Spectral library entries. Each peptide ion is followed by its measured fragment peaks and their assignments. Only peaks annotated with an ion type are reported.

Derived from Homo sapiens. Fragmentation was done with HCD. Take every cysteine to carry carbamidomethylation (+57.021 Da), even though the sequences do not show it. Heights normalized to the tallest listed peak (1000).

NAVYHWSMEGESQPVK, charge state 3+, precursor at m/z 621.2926
102.056 = 329 Imm-E;
104.054 = 341 Imm-M;
110.072 = 381 Imm-H;
129.103 = 511 y1-18;
130.087 = 167 y1-17;
136.076 = 99 Imm-Y;
147.113 = 393 y1;
158.093 = 1000 a2;
159.093 = 125 Imm-W;
169.134 = 133 internal PV-28;
186.088 = 628 b2;
197.129 = 115 internal PV;
285.157 = 262 b3;
301.131 = 426 internal YH;
324.146 = 107 internal HW;
343.235 = 752 y3;
400.199 = 290 internal VYH;
487.211 = 116 internal YHW;
558.329 = 319 y5;
687.373 = 106 y6;
707.827 = 371 y12^2;
744.391 = 748 y7;
789.360 = 179 y13^2;
838.894 = 316 y14^2;
855.423 = 113 y8-18;
858.393 = 136 b7;
873.433 = 434 y8;
1004.474 = 147 y9;
1091.506 = 324 y10;
1277.588 = 339 y11
Assignment confidence: 0.99

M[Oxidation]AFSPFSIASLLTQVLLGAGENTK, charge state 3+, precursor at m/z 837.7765
191.085 = 138 a2;
219.080 = 244 b2;
230.114 = 148 internal TQ;
248.160 = 113 y2;
329.182 = 61 internal TQV;
362.203 = 169 y3;
366.148 = 219 b3;
453.179 = 151 b4;
491.246 = 101 y4;
548.267 = 389 y5;
619.304 = 236 y6;
658.316 = 76 y7-18;
659.305 = 72 y7-17;
676.326 = 1000 y7;
766.321 = 76 b7-18;
784.337 = 102 b7;
789.409 = 452 y8;
879.406 = 70 b8-18;
897.421 = 107 b8;
902.495 = 439 y9;
968.456 = 71 b9;
1001.562 = 218 y10;
1037.480 = 228 b10-18;
1055.488 = 77 b10;
1129.625 = 91 y11;
1150.562 = 81 b11-18;
1168.565 = 66 b11;
1230.669 = 163 y12;
1343.760 = 65 y13
Assignment confidence: 0.99

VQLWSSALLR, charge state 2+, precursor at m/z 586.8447
159.092 = 66 Imm-W;
175.119 = 141 y1;
211.108 = 390 b2-17;
228.135 = 828 b2;
271.177 = 35 y2-17;
272.177 = 28 internal LW-28;
288.204 = 41 y2;
300.171 = 42 internal LW;
341.220 = 156 b3;
384.261 = 25 y3-17;
401.288 = 37 y3;
472.331 = 46 y4;
559.358 = 165 y5;
629.367 = 26 y6-17;
646.390 = 653 y6;
814.463 = 61 y7-18;
832.470 = 713 y7;
927.546 = 34 y8-18;
945.554 = 1000 y8;
1056.587 = 70 y9-17
Assignment confidence: 0.99